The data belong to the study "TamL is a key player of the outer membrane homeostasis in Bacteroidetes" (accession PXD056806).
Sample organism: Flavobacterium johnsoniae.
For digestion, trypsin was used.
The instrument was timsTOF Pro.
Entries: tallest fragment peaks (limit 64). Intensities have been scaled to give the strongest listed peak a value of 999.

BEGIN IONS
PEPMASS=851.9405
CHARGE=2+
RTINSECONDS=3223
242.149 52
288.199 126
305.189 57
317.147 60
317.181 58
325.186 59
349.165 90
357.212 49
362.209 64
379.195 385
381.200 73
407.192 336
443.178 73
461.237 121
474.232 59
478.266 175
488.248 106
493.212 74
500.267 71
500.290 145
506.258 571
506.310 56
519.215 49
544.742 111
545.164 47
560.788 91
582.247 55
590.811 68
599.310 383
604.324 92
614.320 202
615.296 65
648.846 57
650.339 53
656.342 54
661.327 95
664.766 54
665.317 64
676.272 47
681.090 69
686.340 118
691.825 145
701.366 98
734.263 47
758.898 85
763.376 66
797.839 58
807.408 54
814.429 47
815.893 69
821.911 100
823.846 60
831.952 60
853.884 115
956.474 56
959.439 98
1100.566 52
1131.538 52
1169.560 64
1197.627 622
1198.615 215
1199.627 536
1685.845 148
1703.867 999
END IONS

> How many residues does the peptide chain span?
Its length is 16 residues.

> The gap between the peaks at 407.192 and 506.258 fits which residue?
Between the peaks lies a gap of 99.066, matching valine (V), for which the residue mass is 99.068.

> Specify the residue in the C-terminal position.
It is arginine (R).

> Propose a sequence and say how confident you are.
VSGYVPGTQLSNPDLR (almost certain)

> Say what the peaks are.
| m/z | ion |
|---|---|
| 288.199 | y(2)+ +LR |
| 500.290 | y(4)+ +PD |
| 614.320 | y(5)+ +N |
| 701.366 | y(6)+ +S |
| 814.429 | y(7)+ +L |
| 1100.566 | y(10)+ +GTQ |
| 1197.627 | y(11)+ +P |
| 599.310 | y(11)++ |
| 648.846 | y(12)++ +V |
| 758.898 | y(14)++ +GY |
| 407.192 | b(4)+ |
| 506.258 | b(5)+ +V |
| 590.811 | y(11)-NH3++ |
| 488.248 | b(5)-H2O+ |
| 379.195 | a(4)+ |
| 478.266 | a(5)+ |

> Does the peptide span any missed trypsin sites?
None were missed.

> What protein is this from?
SusC-like TonB-dependent receptor (Fjoh_2077, A5FI67), residues 666 to 681.